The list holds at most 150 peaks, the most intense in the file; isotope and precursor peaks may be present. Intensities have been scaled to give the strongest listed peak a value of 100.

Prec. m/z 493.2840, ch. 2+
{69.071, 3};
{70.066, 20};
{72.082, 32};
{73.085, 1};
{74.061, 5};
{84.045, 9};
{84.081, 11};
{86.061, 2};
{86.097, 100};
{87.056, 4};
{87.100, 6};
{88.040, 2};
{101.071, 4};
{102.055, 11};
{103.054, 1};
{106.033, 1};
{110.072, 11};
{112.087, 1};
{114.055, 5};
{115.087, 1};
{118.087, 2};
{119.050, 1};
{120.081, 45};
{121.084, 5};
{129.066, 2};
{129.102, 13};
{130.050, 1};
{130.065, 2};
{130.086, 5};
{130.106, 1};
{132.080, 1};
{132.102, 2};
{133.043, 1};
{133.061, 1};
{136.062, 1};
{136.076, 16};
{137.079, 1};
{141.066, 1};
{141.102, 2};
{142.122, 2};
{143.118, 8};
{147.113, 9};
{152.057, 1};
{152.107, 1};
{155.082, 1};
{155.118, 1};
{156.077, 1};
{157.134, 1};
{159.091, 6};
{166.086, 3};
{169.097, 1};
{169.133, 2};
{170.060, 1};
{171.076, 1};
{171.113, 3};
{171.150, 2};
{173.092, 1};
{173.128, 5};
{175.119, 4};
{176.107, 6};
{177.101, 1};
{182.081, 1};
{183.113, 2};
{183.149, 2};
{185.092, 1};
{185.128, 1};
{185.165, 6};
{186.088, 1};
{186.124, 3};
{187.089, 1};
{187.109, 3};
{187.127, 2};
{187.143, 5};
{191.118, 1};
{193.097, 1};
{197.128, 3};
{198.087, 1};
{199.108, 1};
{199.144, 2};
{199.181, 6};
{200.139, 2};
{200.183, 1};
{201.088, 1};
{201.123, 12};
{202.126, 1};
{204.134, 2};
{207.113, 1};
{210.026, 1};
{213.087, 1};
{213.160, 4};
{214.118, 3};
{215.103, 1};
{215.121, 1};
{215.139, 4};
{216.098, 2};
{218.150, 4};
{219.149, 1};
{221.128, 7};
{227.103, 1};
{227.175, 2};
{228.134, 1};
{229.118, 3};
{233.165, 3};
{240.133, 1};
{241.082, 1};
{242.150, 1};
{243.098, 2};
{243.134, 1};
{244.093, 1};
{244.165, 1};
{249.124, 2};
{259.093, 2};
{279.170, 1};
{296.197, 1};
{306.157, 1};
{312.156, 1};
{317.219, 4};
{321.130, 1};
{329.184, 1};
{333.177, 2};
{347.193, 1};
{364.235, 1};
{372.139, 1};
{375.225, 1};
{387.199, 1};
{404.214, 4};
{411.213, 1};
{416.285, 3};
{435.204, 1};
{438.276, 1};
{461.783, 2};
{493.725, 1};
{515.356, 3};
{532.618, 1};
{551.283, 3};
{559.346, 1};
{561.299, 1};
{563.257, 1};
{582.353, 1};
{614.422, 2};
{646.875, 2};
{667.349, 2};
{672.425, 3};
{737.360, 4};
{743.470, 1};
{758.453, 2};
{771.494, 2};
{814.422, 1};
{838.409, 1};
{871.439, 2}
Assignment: (+42.01)-AEEVVVVAK
Confidence: 0.99
Calculated mass: 984.5492 Da; Explained intensity: 24%; Bond coverage: 8 of 8; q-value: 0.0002; Protein: SH2/SH3 adapter protein Nck1 (Nck1, Q99M51); Location: 2-10; Taxon: Mus musculus; Neutral mass: 984.553 Da
Peak assignments: 72.08 = imm(V), 73.09 = imm(V) iso1, 84.05 = imm(E-H2O), 84.08 = imm(K-NH3), 86.06 = a_1, 102.06 = imm(E), 114.06 = b_1, 129.10 = y_1-H2O, 130.09 = y_1-NH3, 147.11 = y_1, 200.14 = y_2-H2O, 201.12 = y_2-NH3, 202.13 = y_2-NH3 iso1, 215.10 = a_2, 218.15 = y_2, 243.10 = b_2, 317.22 = y_3, 372.14 = b_3, 416.29 = y_4, 515.36 = y_5, 614.42 = y_6, 743.47 = y_7

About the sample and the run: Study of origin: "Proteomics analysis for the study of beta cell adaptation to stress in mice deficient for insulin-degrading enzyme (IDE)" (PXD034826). The sample is from Mus musculus. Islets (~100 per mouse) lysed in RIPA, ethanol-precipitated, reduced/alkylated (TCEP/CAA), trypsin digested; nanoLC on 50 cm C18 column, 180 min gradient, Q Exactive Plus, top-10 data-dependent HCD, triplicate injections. Sample details: strain: NOD; material: pancreatic islets. The protease used was trypsin. Peaks come from MaxQuant's processed lists, in which most multiply charged fragments are given as 1+.